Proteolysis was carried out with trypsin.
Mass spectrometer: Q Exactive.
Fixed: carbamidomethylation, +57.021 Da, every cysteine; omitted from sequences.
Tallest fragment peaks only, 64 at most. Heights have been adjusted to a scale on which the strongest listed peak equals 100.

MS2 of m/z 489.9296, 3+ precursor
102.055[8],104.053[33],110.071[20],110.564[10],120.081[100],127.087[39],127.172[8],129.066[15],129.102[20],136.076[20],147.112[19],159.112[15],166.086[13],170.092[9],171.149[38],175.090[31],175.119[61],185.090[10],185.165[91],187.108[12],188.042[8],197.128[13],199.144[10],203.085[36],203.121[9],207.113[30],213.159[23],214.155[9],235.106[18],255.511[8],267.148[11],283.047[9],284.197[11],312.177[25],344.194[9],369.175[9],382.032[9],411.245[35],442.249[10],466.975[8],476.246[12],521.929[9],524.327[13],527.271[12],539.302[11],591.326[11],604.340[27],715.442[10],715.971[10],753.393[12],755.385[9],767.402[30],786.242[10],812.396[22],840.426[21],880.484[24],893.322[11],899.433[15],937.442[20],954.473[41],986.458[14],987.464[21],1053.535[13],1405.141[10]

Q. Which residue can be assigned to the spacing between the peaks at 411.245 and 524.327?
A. The gap equals 113.082 and corresponds to leucine or isoleucine (L/I), which has a residue mass of 113.084.

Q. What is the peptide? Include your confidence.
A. LVAMVNSNDIVHR
Assignment confidence: 0.99
Other candidates: none in contention

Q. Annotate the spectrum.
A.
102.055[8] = n/a,104.053[33] = M immonium,110.071[20] = H immonium,110.564[10] = n/a,120.081[100] = n/a,127.087[39] = n/a,127.172[8] = n/a,129.066[15] = n/a,129.102[20] = n/a,136.076[20] = n/a,147.112[19] = n/a,159.112[15] = n/a,166.086[13] = n/a,170.092[9] = n/a,171.149[38] = n/a,175.090[31] = n/a,175.119[61] = y1,185.090[10] = n/a,185.165[91] = a2,187.108[12] = n/a,188.042[8] = n/a,197.128[13] = n/a,199.144[10] = n/a,203.085[36] = n/a,203.121[9] = n/a,207.113[30] = n/a,213.159[23] = b2,214.155[9] = n/a,235.106[18] = n/a,255.511[8] = n/a,267.148[11] = n/a,283.047[9] = n/a,284.197[11] = b3,312.177[25] = y2,344.194[9] = n/a,369.175[9] = n/a,382.032[9] = n/a,411.245[35] = y3,442.249[10] = n/a,466.975[8] = n/a,476.246[12] = n/a,521.929[9] = n/a,524.327[13] = y4,527.271[12] = y9²⁺,539.302[11] = n/a,591.326[11] = n/a,604.340[27] = n/a,715.442[10] = n/a,715.971[10] = n/a,753.393[12] = y6,755.385[9] = n/a,767.402[30] = n/a,786.242[10] = n/a,812.396[22] = b8-NH3,840.426[21] = y7,880.484[24] = n/a,893.322[11] = n/a,899.433[15] = n/a,937.442[20] = y8-NH3,954.473[41] = y8,986.458[14] = n/a,987.464[21] = n/a,1053.535[13] = y9,1405.141[10] = n/a

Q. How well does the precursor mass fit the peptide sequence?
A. The calculated m/z equals 489.9294; accordingly, the error equals +0.4 ppm.